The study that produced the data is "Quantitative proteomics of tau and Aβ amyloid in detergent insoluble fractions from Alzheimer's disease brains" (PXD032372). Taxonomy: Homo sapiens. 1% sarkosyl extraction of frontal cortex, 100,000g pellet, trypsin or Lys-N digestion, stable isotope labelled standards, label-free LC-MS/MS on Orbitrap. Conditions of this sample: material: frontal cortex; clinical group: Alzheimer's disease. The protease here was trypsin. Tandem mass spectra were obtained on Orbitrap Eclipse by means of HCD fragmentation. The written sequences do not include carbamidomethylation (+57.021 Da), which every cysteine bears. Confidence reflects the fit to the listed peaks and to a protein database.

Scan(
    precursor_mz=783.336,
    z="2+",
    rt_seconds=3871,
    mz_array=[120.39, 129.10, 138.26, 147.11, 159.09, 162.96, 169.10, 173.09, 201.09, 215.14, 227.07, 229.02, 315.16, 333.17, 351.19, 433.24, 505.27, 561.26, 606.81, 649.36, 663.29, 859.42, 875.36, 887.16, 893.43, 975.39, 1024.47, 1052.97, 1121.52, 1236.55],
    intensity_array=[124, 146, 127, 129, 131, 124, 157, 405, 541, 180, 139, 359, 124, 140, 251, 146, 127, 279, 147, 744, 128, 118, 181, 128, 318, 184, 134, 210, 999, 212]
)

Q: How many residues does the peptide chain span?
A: The peptide is 13 residues long.

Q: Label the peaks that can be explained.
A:
  1121.52 y9
  649.36 y5
  201.09 b2
  173.09 a2
  893.43 y7
  561.26 y9^2+
  1236.55 y10
  129.10 y1-18
  1024.47 y8
  147.11 y1

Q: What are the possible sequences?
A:
* AEEDPMEDPYELK - 99%

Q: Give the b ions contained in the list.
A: b2.

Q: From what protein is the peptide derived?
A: Protein piccolo (PCLO, Q9Y6V0), residues 4110 to 4122.

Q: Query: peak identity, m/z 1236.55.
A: m/z 1236.55 = y10; the last 10 residues (DPMEDPYELK), charge 1+.

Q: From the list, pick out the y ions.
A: y1, y5, y7, y8, y9 and y10.